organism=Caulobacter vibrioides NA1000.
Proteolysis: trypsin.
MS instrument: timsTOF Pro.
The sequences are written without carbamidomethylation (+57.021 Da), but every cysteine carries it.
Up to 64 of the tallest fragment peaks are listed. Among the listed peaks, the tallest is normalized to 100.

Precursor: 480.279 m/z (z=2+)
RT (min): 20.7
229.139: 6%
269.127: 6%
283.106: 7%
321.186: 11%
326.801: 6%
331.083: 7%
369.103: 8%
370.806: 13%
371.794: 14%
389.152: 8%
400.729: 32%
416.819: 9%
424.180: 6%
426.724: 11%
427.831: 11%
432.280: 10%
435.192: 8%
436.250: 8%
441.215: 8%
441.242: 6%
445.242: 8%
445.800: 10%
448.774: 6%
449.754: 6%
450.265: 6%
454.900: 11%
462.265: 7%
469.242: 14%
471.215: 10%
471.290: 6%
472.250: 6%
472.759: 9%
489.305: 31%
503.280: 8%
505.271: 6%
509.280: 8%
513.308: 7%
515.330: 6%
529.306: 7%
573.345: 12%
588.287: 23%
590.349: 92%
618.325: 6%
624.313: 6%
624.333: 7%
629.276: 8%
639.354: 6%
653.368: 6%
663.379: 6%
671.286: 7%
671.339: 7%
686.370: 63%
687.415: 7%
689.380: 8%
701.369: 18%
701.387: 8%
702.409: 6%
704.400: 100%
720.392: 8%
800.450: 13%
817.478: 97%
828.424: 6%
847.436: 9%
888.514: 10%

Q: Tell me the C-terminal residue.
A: Lysine, written K.

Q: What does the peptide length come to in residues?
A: 10 residues long.

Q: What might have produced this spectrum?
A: AALNTGLTAK
Estimated probability: 99%

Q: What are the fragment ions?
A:
y8-NH3++	400.729
y4	432.280
y9-NH3++	436.250
y5-H2O	471.290
y5	489.305
y6	590.349
b7-NH3	624.333
y7	704.400
y8-NH3	800.450
y8	817.478
y9	888.514

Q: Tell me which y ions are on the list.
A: y4, y5, y6, y7, y8 and y9.

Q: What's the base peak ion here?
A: m/z 704.400, ion y7, the last 7 residues (NTGLTAK), charge 1+.

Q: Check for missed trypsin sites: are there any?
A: There are none.

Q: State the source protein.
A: Non-specific DNA-binding protein Dps/iron-binding ferritin-like antioxidant protein/ferroxidase (CCNA_02966, A0A0H3CBW7), residues 3 to 12.